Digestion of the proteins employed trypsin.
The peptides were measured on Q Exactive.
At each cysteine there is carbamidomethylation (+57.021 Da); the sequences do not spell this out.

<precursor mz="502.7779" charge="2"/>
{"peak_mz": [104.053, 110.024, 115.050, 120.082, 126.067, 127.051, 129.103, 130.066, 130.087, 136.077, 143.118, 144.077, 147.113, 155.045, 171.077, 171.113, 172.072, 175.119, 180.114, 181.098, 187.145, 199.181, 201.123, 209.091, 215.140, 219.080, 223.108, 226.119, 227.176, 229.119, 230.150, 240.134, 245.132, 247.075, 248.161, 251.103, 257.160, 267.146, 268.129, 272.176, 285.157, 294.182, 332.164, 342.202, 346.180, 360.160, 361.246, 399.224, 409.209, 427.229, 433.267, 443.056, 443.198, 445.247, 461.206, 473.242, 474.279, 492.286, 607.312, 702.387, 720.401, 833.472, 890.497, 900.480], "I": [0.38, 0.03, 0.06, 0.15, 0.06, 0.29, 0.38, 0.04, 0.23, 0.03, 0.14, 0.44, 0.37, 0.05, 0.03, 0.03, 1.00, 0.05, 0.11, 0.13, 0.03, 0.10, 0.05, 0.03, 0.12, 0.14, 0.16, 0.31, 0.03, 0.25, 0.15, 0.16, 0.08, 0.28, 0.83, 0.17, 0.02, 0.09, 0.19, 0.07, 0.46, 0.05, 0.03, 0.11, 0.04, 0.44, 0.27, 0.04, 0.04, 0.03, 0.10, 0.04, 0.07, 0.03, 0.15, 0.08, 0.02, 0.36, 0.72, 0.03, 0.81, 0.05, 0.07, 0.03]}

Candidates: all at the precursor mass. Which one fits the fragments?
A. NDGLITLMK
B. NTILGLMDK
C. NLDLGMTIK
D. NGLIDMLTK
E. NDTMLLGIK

D (NGLIDMLTK).

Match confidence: confident, 99%
Explained peaks: [(104.053, "Imm-M"), (129.103, "y1-H2O"), (130.087, "y1-NH3"), (143.118, "int GL-CO"), (144.077, "a2"), (147.113, "y1"), (155.045, "b2-NH3"), (171.113, "int GL"), (172.072, "b2"), (187.145, "int LT-CO"), (199.181, "int LI-CO"), (201.123, "int ID-CO"), (215.140, "int LT"), (219.080, "int DM-CO"), (227.176, "int LI"), (229.119, "int ID"), (230.150, "y2-H2O"), (245.132, "int ML"), (247.075, "int DM"), (248.161, "y2"), (257.160, "a3"), (267.146, "b3-H2O"), (268.129, "b3-NH3"), (285.157, "b3"), (342.202, "int LID"), (346.180, "int MLT"), (360.160, "int IDM"), (361.246, "y3"), (399.224, "int GLID"), (461.206, "int DMLT"), (473.242, "int LIDM"), (474.279, "y4-H2O"), (492.286, "y4"), (607.312, "y5"), (702.387, "y6-H2O"), (720.401, "y6"), (833.472, "y7"), (890.497, "y8")]